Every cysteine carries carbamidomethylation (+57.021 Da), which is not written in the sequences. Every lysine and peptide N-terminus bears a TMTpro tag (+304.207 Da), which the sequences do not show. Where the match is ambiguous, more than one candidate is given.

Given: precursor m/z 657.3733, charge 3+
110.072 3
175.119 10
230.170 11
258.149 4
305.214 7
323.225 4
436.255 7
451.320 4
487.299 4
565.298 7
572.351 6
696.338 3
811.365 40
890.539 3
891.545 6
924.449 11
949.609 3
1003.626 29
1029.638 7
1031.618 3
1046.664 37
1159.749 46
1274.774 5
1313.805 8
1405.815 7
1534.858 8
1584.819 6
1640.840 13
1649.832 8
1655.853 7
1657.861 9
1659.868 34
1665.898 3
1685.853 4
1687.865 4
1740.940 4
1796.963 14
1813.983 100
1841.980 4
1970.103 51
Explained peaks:
| m/z | ion |
|---|---|
| 175.119 | y1 |
| 949.609 | y5 |
| 1046.664 | y6 |
| 1159.749 | y7 |
| 1274.774 | y8 |
| 1405.815 | y9 |
| 1534.858 | y10 |
| 436.255 | b1 |
| 565.298 | b2 |
| 696.338 | b3 |
| 811.365 | b4 |
| 924.449 | b5 |
| 1029.638 | y6-NH3 |
| 1970.103 | p |
| 305.214 | tag ion |
Match: MEMDIPTQIKR
How sure: 0.99
PTMs: only the fixed ones; Molecular formula: C73[13C]14H150N18[15N]4O24S2; Error: -0.3 ppm; Share of listed intensity explained: 46%; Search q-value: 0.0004; Protein's organism: Python bivittatus; Stretches of unproven order: T7-K10

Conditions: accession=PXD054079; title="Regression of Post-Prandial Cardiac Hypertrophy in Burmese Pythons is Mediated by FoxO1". Taxon: Python bivittatus. Recorded for this sample: material: heart ventricle tissue; mixed: pooled feeding timepoints (TMT multiplex). Protease for the digest: trypsin. Which instrument? Q Exactive HF-X. Multiply charged fragments may be listed at their singly charged m/z, since the data were charge-deconvoluted.